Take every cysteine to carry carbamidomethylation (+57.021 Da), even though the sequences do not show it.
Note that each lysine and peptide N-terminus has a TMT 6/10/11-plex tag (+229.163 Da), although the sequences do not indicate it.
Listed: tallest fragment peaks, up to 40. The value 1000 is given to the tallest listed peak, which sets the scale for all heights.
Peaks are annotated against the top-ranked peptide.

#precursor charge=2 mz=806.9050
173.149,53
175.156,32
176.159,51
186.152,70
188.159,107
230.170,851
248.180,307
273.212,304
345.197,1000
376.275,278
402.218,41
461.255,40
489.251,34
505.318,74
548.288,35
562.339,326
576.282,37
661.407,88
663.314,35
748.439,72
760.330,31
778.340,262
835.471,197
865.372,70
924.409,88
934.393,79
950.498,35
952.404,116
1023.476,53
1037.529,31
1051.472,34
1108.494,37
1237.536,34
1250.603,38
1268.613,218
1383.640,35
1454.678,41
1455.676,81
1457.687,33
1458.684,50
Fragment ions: 376.275 [y1], 505.318 [y2], 562.339 [y3], 661.407 [y4], 748.439 [y5], 835.471 [y6], 950.498 [y7], 1037.529 [y8], 1268.613 [y11], 345.197 [b1], 402.218 [b2], 489.251 [b3], 576.282 [b4], 663.314 [b5], 778.340 [b6], 865.372 [b7], 952.404 [b8], 1051.472 [b9], 1108.494 [b10], 1237.536 [b11], 1250.603 [y11-H2O], 760.330 [b6-H2O], 934.393 [b8-H2O], 461.255 [a3], 548.288 [a4], 924.409 [a8], 1023.476 [a9], 230.170 [tag ion]
Plausible peptides:
1. N[+0.9840]GSSSDSSVGEK, secure
Monoisotopic mass: 1611.7994 Da
Precursor mass error: -2.4 ppm
Matched intensity: 78%
Bond coverage: 11 of 11
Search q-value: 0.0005
Precursor neutral mass: 1611.795 Da
Stretches of unproven order: none

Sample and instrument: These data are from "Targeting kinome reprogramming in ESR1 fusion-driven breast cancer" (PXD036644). Species listed for the study: Homo sapiens and Mus musculus. Recorded for this sample: material: patient-derived xenograft tumor; clinical group: ER-positive breast cancer; fraction: 05. Digestion enzyme: trypsin. How were the spectra acquired? On LTQ Orbitrap, using HCD.